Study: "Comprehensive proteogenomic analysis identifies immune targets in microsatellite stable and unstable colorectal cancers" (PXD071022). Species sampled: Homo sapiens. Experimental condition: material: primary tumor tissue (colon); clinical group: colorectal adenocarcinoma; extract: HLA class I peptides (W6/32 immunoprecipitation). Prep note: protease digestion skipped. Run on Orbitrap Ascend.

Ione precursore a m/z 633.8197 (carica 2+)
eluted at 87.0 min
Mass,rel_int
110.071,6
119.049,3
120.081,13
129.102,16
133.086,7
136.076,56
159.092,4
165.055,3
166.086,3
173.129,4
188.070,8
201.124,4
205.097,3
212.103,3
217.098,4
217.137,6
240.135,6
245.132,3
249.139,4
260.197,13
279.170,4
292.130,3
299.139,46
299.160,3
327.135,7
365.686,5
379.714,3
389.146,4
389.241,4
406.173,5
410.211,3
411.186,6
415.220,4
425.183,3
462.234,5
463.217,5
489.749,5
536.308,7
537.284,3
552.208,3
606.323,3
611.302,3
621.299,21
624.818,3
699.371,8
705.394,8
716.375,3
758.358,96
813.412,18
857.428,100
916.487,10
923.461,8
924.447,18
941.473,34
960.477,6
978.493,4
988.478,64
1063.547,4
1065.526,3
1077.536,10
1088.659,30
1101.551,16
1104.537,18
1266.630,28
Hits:
  RTFTDHVMLF - 0.99
Modifications: none
Calculated monoisotopic mass: 1265.6227 Da
Precursor mass error: +1.7 ppm
Matched intensity: 37%
Bonds covered: 5 of 9
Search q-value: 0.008
Precursor neutral mass: 1265.625 Da
Order not shown by the fragments: R1-D5
Matched peaks:
- Imm-H, 110.071
- Imm-F, 120.081
- y1, 166.086
- int. ML-CO, 217.137
- int. ML, 245.132
- y2, 279.170
- y3, 410.211
- b5, 621.299
- precursor-H2O(2+), 624.818
- b6, 758.358
- b7, 857.428
- b9, 1101.551
- precursor, 1266.630
Another precursor seems to contribute: YYQNYFEKL/2 at m/z 634.30, with y2 260.197, b2 327.135, y3 389.241, y4 536.308, y5 699.371, y6 813.412, y7 941.473, y8 1104.537